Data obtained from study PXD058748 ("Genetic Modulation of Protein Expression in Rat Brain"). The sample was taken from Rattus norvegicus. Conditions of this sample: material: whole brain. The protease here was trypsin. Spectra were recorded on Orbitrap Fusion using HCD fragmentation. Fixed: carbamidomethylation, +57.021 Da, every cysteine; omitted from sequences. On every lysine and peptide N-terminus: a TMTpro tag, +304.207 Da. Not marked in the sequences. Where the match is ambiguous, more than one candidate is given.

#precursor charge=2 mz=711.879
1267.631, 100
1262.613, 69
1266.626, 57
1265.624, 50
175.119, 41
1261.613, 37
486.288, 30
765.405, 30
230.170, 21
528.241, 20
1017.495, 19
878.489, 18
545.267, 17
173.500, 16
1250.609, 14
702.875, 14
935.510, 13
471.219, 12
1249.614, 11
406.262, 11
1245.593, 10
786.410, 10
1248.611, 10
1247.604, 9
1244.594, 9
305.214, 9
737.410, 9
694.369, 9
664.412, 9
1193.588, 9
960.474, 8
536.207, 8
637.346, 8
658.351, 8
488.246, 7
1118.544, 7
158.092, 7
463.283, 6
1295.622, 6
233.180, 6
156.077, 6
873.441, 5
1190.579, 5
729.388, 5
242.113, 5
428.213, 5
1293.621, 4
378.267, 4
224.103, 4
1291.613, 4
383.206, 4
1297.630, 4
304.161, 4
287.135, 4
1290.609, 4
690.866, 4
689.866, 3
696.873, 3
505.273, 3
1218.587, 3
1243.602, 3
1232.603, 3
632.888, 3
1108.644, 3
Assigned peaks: y1-NH3+ = 158.092 | y1+ = 175.119 | internal-GPS-H2O = 224.103 | internal-GPS = 242.113 | y2-NH3+ = 287.135 | y2+ = 304.161 | whole tag = 305.214 | a1+ = 378.267 | b1+ = 406.262 | b2+ = 463.283 | y4-NH3+ = 471.219 | y4+ = 488.246 | y5-NH3+ = 528.241 | y5+ = 545.267 | b4+ = 637.346 | y6+ = 658.351 | b5+ = 694.369 | p-H2O++ = 702.875 | y7+ = 729.388 | a6+ = 737.410 | b6+ = 765.405 | y8+ = 786.410 | y9+ = 873.441 | b7+ = 878.489 | b8+ = 935.510 | y10+ = 960.474 | y11+ = 1017.495
Best match: TGSSGALGPSER - confident, 99%
Mods: only the fixed ones; Molecular formula: C52[13C]7H100N16[15N]2O22; Calculated mass: 1421.7435 Da; Explained intensity: 36%; Backbone bonds with an ion: 10 of 11; Protein: Protein phosphatase 1 regulatory subunit (Ppp1r12c, A0A0G2K4R1); Taxon: Rattus norvegicus; Measured neutral mass: 1421.743 Da; Residues the ladder does not order: P9-S10